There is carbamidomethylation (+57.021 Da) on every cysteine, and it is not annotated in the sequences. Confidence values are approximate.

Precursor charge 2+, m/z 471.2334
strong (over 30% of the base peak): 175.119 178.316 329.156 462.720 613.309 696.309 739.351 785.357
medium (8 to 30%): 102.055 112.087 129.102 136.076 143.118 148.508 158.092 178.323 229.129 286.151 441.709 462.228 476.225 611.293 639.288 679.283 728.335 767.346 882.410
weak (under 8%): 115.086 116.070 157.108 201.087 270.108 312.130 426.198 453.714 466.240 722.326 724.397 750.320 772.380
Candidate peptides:
1. RGDFYGAR (99%)
Calculated mass: 940.4515 Da
Precursor error: +0.8 ppm
Share of listed intensity explained: 76%
Backbone bonds with an ion: 7 of 7
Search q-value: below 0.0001
Measured neutral mass: 940.452 Da
Fragment matches: 175.119 y1; 466.240 y4; 613.309 y5; 728.335 y6; 785.357 y7; 329.156 b3; 476.225 b4; 639.288 b5; 696.309 b6; 767.346 b7; 157.108 y1-H2O; 158.092 y1-NH3; 229.129 y2-NH3; 286.151 y3-NH3; 312.130 b3-NH3; 679.283 b6-NH3; 750.320 b7-NH3; 611.293 a5; 739.351 a7; 462.228 precursor-H2O++; 462.720 precursor-NH3++; 112.087 Imm-R-NH3; 136.076 Imm-Y

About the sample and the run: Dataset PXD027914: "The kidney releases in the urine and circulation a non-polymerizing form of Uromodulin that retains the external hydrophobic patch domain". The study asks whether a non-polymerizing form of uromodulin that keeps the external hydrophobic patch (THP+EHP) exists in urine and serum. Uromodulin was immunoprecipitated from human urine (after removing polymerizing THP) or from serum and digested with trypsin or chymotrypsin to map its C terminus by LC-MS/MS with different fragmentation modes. Conditions of this sample: organism: Homo sapiens; method: Orbitrap Fusion Lumos, trypsin digest, EThcD. Protease used: trypsin. The fragments were produced by HCD.